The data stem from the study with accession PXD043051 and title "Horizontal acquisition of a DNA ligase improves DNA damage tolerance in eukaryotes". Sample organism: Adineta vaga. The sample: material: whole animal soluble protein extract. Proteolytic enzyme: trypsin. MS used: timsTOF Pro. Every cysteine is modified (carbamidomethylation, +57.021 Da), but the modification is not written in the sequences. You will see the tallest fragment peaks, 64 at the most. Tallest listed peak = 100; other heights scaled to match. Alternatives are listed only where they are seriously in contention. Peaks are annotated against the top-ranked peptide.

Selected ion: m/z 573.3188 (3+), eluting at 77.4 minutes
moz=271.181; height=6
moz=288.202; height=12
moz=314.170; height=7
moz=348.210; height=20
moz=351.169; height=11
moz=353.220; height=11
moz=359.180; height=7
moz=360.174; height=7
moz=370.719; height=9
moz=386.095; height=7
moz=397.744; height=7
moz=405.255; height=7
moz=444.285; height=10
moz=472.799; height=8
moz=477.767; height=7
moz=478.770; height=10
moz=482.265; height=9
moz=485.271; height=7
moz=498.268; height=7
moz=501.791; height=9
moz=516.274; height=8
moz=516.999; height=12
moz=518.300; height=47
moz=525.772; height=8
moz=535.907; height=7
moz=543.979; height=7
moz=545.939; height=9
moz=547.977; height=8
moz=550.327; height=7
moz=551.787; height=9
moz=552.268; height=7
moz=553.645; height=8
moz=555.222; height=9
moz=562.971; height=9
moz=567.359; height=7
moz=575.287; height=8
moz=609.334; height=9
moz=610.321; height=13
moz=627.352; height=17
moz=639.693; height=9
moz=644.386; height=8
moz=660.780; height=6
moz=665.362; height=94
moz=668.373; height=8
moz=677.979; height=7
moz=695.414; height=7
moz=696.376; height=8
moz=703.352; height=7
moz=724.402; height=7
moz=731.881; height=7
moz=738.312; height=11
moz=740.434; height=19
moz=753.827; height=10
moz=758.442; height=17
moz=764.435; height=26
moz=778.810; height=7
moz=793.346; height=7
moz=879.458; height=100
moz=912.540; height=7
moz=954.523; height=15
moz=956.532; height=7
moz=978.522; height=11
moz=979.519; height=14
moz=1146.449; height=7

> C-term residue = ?
R, that is, arginine.

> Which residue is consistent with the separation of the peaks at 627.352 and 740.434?
gap=113.082; residue=leucine or isoleucine (L/I); residue mass=113.084

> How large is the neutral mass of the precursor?
Result 1716.935 Da; calc: (m/z − 1.00728) × 3.

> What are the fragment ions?
y2 288.202 | y4 518.300 | y5 665.362 | y6 764.435 | y7 879.458 | y8 978.522 | b5 627.352 | b5++ 314.170 | b6 740.434 | b6++ 370.719 | b8 954.523 | b8++ 477.767 | y2-NH3 271.181 | b3-NH3 353.220 | b4-NH3 482.265 | b5-H2O 609.334 | b5-NH3 610.321

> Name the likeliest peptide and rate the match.
QKIEQLVDVFTELR - 99%

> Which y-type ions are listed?
y2, y4, y5, y6, y7 and y8.

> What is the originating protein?
VWFA domain-containing protein (XAT740_LOCUS4388, A0A813UP78, Adineta ricciae), residues 918 to 931 (other genes whose proteins hold it: 1).